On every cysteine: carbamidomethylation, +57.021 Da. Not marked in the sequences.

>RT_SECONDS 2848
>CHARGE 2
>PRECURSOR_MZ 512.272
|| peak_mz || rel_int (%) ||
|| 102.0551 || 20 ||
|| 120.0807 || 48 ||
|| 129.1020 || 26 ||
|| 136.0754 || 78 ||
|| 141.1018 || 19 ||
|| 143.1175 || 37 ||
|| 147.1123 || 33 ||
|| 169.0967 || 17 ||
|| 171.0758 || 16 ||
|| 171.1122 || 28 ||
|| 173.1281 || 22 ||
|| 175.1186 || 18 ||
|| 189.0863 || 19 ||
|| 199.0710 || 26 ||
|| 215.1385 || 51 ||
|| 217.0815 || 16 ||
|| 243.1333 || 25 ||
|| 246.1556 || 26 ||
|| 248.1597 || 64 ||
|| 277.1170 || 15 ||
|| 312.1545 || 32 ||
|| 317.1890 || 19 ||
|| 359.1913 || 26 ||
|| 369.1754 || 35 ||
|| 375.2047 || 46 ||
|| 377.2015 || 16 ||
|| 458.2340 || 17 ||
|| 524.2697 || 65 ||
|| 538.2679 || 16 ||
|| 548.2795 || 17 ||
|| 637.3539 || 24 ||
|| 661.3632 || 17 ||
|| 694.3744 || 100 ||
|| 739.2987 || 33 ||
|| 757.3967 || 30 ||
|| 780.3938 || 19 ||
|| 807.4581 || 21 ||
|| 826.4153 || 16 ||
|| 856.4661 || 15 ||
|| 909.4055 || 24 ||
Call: ESLGLFETK, confident, 99%
Mods: none; Monoisotopic mass: 1022.5284 Da; Share of listed intensity explained: 55%; Cleavages seen: 7 of 8; Precursor neutral mass: 1022.529 Da; Stretches of unproven order: E1-S2
Peak identities:
mz,ion
102.0551,a_1
120.0807,immonium F
129.1020,y_1-18
143.1175,internal-LG-28
147.1123,y_1
171.1122,internal-LG
189.0863,a_2
199.0710,b_2-18
217.0815,b_2
248.1597,y_2
277.1170,internal-FE
312.1545,b_3-18
359.1913,y_3-18
369.1754,b_4-18
377.2015,y_3
524.2697,y_4
637.3539,y_5
694.3744,y_6
807.4581,y_7

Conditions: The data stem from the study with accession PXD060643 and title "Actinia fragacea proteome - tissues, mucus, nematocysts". Sample species: Actinia fragacea. The sample: material: nematocysts; extract: SDT buffer protein extract, trypsin digest. The sample was digested using trypsin. Mass spectrometer used: Q Exactive HF.